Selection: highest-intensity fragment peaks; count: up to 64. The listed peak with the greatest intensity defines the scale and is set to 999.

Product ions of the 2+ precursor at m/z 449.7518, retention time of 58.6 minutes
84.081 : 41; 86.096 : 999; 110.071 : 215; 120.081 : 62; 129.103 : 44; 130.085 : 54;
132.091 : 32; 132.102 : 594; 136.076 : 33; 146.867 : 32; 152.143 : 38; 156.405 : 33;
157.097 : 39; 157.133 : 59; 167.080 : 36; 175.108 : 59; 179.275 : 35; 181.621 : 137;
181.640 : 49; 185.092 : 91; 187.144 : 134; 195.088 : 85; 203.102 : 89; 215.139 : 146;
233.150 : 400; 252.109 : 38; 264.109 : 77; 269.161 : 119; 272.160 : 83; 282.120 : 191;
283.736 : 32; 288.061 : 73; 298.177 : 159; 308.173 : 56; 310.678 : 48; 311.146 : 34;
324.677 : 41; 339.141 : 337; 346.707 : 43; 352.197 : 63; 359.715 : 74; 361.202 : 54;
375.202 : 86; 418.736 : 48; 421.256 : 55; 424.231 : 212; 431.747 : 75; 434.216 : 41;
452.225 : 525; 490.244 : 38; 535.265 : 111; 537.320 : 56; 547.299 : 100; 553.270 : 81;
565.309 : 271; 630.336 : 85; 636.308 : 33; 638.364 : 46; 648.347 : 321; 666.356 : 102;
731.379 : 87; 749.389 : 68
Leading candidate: SGHGLLTTL
Confidence in the match: 99%
Could also be: n/a
Modified residues: none | Elemental formula: C39H67N11O13 | Monoisotopic mass: 897.4920 Da | Precursor error: -3.3 ppm | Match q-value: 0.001
Peak assignments:
| m/z | ion |
|---|---|
| 86.096 | imm L/I |
| 110.071 | imm H |
| 132.102 | y1 |
| 175.108 | int. TT-CO |
| 185.092 | int. TT-H2O |
| 195.088 | int. GH |
| 203.102 | int. TT |
| 215.139 | y2-H2O |
| 233.150 | y2 |
| 252.109 | int. GHG |
| 264.109 | b3-H2O |
| 282.120 | b3 |
| 308.173 | int. HGL |
| 311.146 | a4 |
| 324.677 | b7-H2O^2 |
| 339.141 | b4 |
| 375.202 | b8-H2O^2 |
| 421.256 | int. HGLL |
| 424.231 | a5 |
| 434.216 | b5-H2O |
| 452.225 | b5 |
| 547.299 | b6-H2O |
| 565.309 | b6 |
| 638.364 | a7 |
| 648.347 | b7-H2O |
| 666.356 | b7 |
| 749.389 | b8-H2O |

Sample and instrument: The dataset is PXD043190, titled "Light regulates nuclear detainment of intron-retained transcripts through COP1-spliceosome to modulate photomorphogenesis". Sampled organism(s): Arabidopsis thaliana. Sample details: genotype: DCS2 overexpression (YFP tag); treatment: immunoprecipitation bait DCS2 (YFP tag). Protease used: trypsin. Peptides were fragmented with HCD and the spectra were recorded on Orbitrap Fusion.